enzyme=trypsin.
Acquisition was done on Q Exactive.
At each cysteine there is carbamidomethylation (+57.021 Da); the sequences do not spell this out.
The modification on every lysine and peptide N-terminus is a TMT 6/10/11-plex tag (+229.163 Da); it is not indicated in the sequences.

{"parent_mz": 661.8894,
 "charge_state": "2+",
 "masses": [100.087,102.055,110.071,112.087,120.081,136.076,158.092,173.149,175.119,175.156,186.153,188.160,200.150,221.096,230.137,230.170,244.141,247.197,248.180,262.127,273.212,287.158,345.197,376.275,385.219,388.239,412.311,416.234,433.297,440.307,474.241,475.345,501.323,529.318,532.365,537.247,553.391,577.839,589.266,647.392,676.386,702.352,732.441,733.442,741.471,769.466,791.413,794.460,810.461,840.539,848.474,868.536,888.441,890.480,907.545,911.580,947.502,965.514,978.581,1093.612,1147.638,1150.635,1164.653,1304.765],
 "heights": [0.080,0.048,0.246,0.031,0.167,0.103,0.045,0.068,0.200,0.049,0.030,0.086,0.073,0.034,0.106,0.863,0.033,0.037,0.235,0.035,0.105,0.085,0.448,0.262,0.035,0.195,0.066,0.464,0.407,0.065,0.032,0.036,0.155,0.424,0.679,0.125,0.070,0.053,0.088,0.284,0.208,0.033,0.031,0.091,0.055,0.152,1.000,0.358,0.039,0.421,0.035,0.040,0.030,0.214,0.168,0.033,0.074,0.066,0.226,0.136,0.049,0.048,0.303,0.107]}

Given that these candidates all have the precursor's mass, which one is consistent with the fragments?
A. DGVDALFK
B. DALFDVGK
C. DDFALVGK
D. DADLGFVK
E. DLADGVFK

The answer is DALFDVGK, option B.

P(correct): 99%
Assignments:
376.275  y1 +K
433.297  y2 +G
532.365  y3 +V
647.392  y4 +D
794.460  y5 +F
907.545  y6 +L
978.581  y7 +A
345.197  b1 +D
416.234  b2 +A
529.318  b3 +L
676.386  b4 +F
791.413  b5 +D
890.480  b6 +V
947.502  b7 +G
388.239  a2
501.323  a3
120.081  immonium F
230.170  intact tag